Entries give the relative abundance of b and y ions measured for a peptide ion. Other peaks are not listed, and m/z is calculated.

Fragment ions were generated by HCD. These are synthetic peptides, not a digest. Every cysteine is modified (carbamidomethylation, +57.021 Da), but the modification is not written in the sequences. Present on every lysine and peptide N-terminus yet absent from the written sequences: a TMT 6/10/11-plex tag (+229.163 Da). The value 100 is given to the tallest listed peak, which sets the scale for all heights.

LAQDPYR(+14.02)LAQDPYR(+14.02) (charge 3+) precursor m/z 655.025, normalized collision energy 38
189.135 27 y1
343.254 12 b1
352.198 1 y2
414.291 10 b2
449.251 100 y3
542.350 9 b3
544.309 1 b7^2+
564.278 2 y4
636.369 2 b9^2+
653.849 43 y10^2+
657.377 71 b4
692.336 2 y5
700.398 3 b10^2+
754.430 1 b5
757.912 33 b11^2+
763.373 6 y6
806.438 1 b12^2+
810.910 1 y13^2+
876.457 7 y7
887.970 1 b13^2+
917.493 2 b6

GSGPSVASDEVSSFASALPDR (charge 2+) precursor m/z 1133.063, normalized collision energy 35
175.119 100 y1
287.192 23 b1
374.224 37 b2
387.199 44 y3
431.245 47 b3
500.283 21 y4
615.330 38 b5
658.352 21 y6
714.398 61 b6
785.435 40 b7
872.468 14 b8
963.489 23 y9
987.494 72 b9
1050.521 27 y10
1116.537 39 b10
1149.590 25 y11
1215.605 32 b11
1278.632 69 y12
1302.637 17 b12
1480.691 28 y14
1551.729 57 y15
1607.775 12 b15
1737.829 13 y17
1878.928 12 b18

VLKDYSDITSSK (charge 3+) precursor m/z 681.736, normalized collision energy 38
329.239 19 b1
376.276 13 y1
400.294 8 b3^2+
442.323 7 b2
457.807 74 b4^2+
463.308 13 y2
539.339 9 b5^2+
550.340 23 y3
582.855 7 b6^2+
640.369 100 b7^2+
651.387 31 y4
696.911 11 b8^2+
747.434 7 b9^2+
764.472 26 y5
790.950 2 b10^2+
801.443 5 y10^2+
834.466 1 b11^2+
857.985 13 y11^2+
879.498 6 y6
914.608 4 b4
966.531 7 y7
1129.594 10 y8
1244.621 3 y9
1279.730 4 b7

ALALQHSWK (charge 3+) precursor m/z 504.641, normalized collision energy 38
301.207 12 b1
376.276 46 y1
393.727 13 y4^2+
414.291 31 b2
432.269 10 b6^2+
475.785 7 b7^2+
485.328 100 b3
514.298 1 y6^2+
562.355 60 y2
598.413 73 b4
649.387 89 y3
726.471 60 b5
786.446 15 y4
914.505 1 y5

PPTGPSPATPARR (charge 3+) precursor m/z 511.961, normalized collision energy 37
175.119 46 y1
250.159 22 y4^2+
300.682 8 y5^2+
327.223 4 b1
336.201 1 y6^2+
384.727 47 y7^2+
402.257 3 y3
428.243 1 y8^2+
476.770 6 y9^2+
499.310 40 y4
505.281 8 y10^2+
525.323 18 b3
555.804 4 y11^2+
582.345 100 b4
600.358 13 y5
604.331 18 y12^2+
671.395 13 y6
679.398 2 b5
680.383 18 b12^2+
766.430 56 b6
768.448 19 y7
855.480 5 y8
934.520 7 b8
952.532 3 y9
1009.554 2 y10
1035.567 5 b9
1207.654 4 y12

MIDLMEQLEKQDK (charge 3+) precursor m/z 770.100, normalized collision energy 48
361.211 73 b1
376.276 61 y1
474.295 18 b2
488.813 5 y4^2+
491.303 13 y2
553.335 1 y5^2+
589.322 100 b3
619.361 11 y3
673.906 1 y7^2+
702.406 29 b4
833.446 13 b5
962.489 11 b6
976.619 2 y4
1090.547 6 b7
1203.631 1 b8
1218.746 1 y6
1332.674 1 b9